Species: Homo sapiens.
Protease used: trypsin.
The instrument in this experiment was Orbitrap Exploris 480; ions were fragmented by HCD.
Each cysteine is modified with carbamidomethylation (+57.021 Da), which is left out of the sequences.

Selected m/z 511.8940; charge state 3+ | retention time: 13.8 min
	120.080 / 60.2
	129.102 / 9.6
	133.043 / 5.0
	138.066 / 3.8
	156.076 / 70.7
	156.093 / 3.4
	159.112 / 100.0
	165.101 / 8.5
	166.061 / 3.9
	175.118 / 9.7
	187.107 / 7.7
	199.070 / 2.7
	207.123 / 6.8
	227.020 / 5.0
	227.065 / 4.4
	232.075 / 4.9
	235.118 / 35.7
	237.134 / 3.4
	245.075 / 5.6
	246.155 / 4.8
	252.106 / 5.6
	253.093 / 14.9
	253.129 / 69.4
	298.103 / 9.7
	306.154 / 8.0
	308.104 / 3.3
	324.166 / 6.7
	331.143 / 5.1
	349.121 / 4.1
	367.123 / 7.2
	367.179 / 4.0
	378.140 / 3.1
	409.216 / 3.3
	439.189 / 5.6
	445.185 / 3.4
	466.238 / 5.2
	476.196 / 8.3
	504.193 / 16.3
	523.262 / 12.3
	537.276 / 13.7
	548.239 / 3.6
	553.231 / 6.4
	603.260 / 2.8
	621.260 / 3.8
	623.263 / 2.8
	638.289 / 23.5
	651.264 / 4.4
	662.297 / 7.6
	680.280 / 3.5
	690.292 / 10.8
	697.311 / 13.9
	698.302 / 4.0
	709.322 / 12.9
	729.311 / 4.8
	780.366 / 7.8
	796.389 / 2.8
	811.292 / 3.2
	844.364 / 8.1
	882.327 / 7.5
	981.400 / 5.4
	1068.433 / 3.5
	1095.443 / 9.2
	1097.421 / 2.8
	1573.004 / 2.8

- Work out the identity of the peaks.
  Imm-F at 120.080; Imm-C(cam) at 133.043; y1-H2O at 138.066; y1 at 156.076; a2 at 159.112; b2 at 187.107; internal CA at 232.075; y2-H2O at 235.118; internal VH at 237.134; internal NH at 252.106; internal HD at 253.093; y2 at 253.129; b3-H2O at 306.154; internal FC at 308.104; b3 at 324.166; internal CAV at 331.143; b4 at 439.189; internal CAVN at 445.185; y4 at 466.238; internal HDNH at 504.193; y5 at 537.276; y9++ at 548.239; b5 at 553.231; a6 at 662.297; y6-NH3 at 680.280; b6 at 690.292; y6 at 697.311; y7 at 844.364; b9 at 1068.433

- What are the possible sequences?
  SVHDNHFCAVNPH [confident, 99%]

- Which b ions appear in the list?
  b2, b3, b4, b5, b6 and b9.